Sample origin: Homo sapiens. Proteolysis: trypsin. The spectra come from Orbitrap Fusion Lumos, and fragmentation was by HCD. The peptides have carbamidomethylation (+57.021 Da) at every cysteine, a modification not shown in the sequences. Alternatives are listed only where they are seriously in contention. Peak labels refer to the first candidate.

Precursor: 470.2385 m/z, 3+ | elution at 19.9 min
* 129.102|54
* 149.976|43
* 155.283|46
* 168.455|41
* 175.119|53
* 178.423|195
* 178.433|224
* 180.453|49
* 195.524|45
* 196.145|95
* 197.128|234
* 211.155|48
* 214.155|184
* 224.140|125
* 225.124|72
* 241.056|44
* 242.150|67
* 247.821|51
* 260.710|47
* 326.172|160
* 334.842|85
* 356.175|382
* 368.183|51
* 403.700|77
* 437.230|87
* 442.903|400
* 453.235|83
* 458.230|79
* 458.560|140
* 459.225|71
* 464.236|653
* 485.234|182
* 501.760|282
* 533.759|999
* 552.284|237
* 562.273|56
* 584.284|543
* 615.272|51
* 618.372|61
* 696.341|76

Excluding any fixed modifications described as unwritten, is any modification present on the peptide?
Yes. On the peptide: oxidation on M9.

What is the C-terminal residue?
Arginine (R)

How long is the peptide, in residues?
Its length is 11 residues.

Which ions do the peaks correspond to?
175.119 y1+; 368.183 y5++; 403.700 y6++; 485.234 y7++; 533.759 y8++; 356.175 y8+++; 584.284 y9++; 242.150 b2+; 453.235 y7-CH4SO++; 501.760 y8-CH4SO++; 552.284 y9-CH4SO++; 224.140 b2-H2O+; 225.124 b2-NH3+; 326.172 b3-NH3+; 214.155 a2+; 464.236 p-H2O+++

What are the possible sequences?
{"QLTPYAQRM(+15.99)ER": "confident"}